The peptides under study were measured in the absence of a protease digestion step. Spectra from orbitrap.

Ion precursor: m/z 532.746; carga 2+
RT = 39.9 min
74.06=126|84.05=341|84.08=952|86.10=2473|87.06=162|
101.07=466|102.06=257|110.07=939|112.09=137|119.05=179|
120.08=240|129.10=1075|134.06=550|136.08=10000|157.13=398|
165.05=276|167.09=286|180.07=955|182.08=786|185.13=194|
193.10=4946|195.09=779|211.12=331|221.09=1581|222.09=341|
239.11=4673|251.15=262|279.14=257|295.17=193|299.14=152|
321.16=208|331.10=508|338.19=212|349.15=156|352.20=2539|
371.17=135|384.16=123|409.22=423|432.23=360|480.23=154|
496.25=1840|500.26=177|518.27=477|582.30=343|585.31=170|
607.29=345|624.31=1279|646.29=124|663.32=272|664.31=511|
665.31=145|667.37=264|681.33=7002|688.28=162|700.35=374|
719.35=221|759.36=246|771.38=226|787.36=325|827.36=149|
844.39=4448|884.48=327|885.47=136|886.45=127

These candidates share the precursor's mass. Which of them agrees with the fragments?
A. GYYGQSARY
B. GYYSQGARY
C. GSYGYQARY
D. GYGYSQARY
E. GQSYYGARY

Answer: A

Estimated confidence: 0.99
Peak labels:
84.05 Q-NH3 immonium
101.07 Q immonium
112.09 R-NH3 immonium
136.08 Y immonium
182.08 y_1+
193.10 a_2+
221.09 b_2+
321.16 y_2-NH3+
338.19 y_2+
349.15 YGQ internal
384.16 b_3+
409.22 y_3+
496.25 y_4+
607.29 y_5-NH3+
624.31 y_5+
663.32 y_6-H2O+
664.31 y_6-NH3+
681.33 y_6+
827.36 y_7-NH3+
844.39 y_7+